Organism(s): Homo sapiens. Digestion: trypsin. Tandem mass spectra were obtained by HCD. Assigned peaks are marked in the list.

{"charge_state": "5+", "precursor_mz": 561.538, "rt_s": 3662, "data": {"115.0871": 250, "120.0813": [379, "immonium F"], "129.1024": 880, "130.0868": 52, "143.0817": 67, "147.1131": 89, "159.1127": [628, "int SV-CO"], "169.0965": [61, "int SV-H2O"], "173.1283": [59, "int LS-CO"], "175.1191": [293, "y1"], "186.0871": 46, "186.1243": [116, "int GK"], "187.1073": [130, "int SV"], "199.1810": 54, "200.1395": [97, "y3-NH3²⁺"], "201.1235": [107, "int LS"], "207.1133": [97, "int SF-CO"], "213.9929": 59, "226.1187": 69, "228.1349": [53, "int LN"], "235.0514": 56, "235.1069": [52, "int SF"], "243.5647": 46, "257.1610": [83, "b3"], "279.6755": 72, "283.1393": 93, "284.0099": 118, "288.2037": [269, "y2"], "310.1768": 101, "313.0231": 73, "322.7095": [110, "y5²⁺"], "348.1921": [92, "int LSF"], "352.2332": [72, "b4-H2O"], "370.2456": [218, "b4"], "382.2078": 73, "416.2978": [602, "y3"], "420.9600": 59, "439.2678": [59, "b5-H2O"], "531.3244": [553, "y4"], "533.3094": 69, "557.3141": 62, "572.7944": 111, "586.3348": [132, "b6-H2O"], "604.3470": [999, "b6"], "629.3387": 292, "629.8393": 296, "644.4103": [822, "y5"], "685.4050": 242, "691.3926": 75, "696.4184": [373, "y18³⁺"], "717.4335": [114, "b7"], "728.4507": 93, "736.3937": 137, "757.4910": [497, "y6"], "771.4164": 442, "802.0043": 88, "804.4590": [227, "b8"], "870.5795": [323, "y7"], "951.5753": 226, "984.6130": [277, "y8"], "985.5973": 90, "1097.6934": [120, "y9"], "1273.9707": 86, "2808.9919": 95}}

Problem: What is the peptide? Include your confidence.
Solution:
1) AGKLSFISVGNKFKTQLNLLLDKLR	99%